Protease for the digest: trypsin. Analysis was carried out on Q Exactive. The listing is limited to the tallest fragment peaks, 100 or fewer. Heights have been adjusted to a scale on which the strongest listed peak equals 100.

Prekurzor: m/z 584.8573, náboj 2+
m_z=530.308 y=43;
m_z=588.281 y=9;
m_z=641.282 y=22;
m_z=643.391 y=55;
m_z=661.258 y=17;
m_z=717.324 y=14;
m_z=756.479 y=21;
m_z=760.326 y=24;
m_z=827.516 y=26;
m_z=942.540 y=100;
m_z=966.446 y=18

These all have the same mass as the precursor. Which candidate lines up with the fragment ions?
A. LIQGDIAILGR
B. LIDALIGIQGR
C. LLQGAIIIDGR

B, sequence LIDALIGIQGR. Matched b and y ions stand at 1 for A, 5 for B and 1 for C.

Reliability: 0.99
Assigned peaks: y5 530.308, y6 643.391, y7 756.479, y8 827.516, y9 942.540